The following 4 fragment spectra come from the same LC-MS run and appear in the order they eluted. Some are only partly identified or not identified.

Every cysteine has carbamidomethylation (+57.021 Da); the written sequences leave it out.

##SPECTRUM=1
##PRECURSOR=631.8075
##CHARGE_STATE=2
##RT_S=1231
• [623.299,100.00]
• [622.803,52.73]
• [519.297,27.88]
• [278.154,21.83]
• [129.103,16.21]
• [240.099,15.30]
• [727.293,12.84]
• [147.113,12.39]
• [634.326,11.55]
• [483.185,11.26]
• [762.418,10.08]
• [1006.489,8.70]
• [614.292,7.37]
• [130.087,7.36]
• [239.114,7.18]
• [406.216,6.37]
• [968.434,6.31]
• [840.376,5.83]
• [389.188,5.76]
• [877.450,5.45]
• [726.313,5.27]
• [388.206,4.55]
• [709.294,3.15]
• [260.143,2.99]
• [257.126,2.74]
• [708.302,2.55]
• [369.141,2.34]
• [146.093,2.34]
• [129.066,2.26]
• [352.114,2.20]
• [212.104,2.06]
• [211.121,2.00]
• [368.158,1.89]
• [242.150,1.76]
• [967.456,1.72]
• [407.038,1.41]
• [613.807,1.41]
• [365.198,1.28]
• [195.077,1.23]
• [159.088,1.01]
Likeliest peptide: QQEDKDIQMK
Chance of being right: 99%
Modifications: none
Backbone bonds with an ion: 8 of 9
Order not fixed by the main ion series: none
Fragment ions: y1 = 147.113 | y2 = 278.154 | y3 = 406.216 | y4 = 519.297 | y5 = 634.326 | y6 = 762.418 | y7 = 877.450 | y8 = 1006.489 | b2 = 257.126 | y1-H2O = 129.103 | y1-NH3 = 130.087 | y2-H2O = 260.143 | y3-NH3 = 389.188 | b2-H2O = 239.114 | b2-NH3 = 240.099 | b3-H2O = 368.158 | b3-NH3 = 369.141 | b4-H2O = 483.185 | b6-H2O = 726.313 | b6-NH3 = 727.293 | b7-NH3 = 840.376 | b8-H2O = 967.456 | b8-NH3 = 968.434 | parent-H2O^2 = 622.803 | parent-NH3^2 = 623.299 | int IQ = 242.150

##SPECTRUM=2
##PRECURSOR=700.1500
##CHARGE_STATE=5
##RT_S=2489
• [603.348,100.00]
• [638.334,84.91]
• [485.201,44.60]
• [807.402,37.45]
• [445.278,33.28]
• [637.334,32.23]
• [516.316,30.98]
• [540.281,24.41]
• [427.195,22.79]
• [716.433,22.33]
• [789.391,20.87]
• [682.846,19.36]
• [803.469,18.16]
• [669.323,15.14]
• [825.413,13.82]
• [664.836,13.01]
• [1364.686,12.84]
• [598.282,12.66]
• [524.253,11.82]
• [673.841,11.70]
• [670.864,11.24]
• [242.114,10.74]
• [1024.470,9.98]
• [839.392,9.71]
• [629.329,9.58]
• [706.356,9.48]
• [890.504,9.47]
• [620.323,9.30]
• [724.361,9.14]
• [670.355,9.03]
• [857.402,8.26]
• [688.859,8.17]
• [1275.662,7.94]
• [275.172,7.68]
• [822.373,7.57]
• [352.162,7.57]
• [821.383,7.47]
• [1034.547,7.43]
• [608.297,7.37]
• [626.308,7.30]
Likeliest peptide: DVHTALSTPGSGQLPGTNDLASTPGSGSSSISAGLQK picked at isotope +1
Chance of being right: 45%
Other contenders: DVHTALSTPGSGQLPGTN[Deamidated]DLASTPGSGSSSISAGLQK, probability 45%
The extra dalton could be deamidation or an isotope peak.
Fragment ions (first sequence): y2 = 275.172 | y4 = 445.278 | y5 = 516.316 | y6 = 603.348 | y7 = 716.433 | y8 = 803.469 | y9 = 890.504 | y11 = 1034.547 | y14 = 1275.662 | y14^2 = 638.334 | y15^2 = 688.859 | b3 = 352.162 | b5 = 524.253 | b6 = 637.334 | b7 = 724.361 | b8 = 825.413 | b13^2 = 626.308 | b14 = 1364.686 | b14^2 = 682.846 | y14-H2O^2 = 629.329 | b7-H2O = 706.356 | b8-H2O = 807.402 | b14-H2O^2 = 673.841 | int PGS = 242.114 | int PGSGQ = 427.195 | int PGTND = 485.201 | int PGSGQL = 540.281 | int PGTNDL = 598.282

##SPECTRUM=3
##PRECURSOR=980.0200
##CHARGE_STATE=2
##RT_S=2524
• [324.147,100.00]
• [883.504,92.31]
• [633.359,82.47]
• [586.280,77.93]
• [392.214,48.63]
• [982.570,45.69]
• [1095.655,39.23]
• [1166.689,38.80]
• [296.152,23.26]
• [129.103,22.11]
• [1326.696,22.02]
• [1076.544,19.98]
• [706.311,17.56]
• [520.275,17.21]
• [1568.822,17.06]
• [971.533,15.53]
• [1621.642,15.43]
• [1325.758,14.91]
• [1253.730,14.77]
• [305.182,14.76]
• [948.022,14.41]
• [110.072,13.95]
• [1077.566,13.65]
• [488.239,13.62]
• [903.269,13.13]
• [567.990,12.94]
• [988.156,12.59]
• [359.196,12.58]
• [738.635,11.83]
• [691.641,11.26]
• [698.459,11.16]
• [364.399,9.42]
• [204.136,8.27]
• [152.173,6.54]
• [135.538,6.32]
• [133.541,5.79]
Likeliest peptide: TKEEM[Oxidation]ASALVHILQSTGK
Chance of being right: 99%
Modifications: oxidation on M5
Backbone bonds with an ion: 12 of 17
Order not fixed by the main ion series: T1-E3, M5-A6, H11-I12, G17-K18
Fragment ions: y2 = 204.136 | y3 = 305.182 | y4 = 392.214 | y5 = 520.275 | y6 = 633.359 | y8 = 883.504 | y9 = 982.570 | y10 = 1095.655 | y11 = 1166.689 | y12 = 1253.730 | b3 = 359.196 | b4 = 488.239 | b6 = 706.311 | b10 = 1076.544 | b12 = 1326.696 | y1-H2O = 129.103 | parent-CH4SO^2 = 948.022 | immonium H = 110.072

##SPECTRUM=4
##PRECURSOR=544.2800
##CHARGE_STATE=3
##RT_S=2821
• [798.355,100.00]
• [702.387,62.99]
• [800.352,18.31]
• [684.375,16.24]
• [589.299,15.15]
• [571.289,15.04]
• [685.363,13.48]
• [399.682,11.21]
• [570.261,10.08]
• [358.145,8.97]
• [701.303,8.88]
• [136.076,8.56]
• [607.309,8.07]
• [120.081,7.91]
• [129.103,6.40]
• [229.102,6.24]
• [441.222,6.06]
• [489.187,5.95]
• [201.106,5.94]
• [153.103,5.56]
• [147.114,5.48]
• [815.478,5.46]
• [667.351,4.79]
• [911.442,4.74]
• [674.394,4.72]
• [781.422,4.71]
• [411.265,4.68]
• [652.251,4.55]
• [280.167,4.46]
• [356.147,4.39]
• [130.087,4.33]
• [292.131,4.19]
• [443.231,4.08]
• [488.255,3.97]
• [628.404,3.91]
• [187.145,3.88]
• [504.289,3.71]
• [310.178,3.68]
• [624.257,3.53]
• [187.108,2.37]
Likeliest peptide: YQTITILPMEMYK
Chance of being right: 99%
Modifications: none
Backbone bonds with an ion: 9 of 12
Order not fixed by the main ion series: Y1-Q2, T3-T5
Fragment ions: y1 = 147.114 | y2 = 310.178 | y3 = 441.222 | y4 = 570.261 | y5 = 701.303 | y6 = 798.355 | y6^2 = 399.682 | y7 = 911.442 | b2 = 292.131 | b5 = 607.309 | y1-H2O = 129.103 | y1-NH3 = 130.087 | b4-H2O = 488.255 | b5-H2O = 589.299 | b6-H2O = 702.387 | b7-H2O = 815.478 | int PM-CO = 201.106 | int PM = 229.102 | int PME = 358.145 | int PMEM = 489.187 | int PMEMY = 652.251 | immonium Y = 136.076

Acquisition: In terms of species, the sample is from Homo sapiens. Enzymatic digestion was performed using trypsin. Fragmentation mode: HCD.